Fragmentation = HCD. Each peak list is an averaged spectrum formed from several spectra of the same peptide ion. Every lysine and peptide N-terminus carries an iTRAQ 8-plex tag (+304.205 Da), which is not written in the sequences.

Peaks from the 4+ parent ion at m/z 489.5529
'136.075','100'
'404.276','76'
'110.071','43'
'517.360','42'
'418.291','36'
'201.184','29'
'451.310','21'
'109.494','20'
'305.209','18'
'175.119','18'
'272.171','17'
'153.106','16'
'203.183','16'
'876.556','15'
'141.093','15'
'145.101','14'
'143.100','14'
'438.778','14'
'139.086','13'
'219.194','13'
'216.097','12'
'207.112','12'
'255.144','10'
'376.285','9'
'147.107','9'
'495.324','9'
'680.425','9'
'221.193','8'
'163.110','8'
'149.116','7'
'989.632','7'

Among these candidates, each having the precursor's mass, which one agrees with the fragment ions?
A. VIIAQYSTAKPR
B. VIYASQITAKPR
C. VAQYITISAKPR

Answer: B
Number of matched b and y ions: 6 for A, 9 for B and 3 for C.

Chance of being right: 0.99
Explained peaks:
136.075 Y immonium
175.119 y1
216.097 internal SQ
255.144 y2-NH3
272.171 y2
305.209 intact tag
376.285 a1
404.276 b1
438.778 y5^2
495.324 y6^2
517.360 b2
680.425 b3
876.556 y5
989.632 y6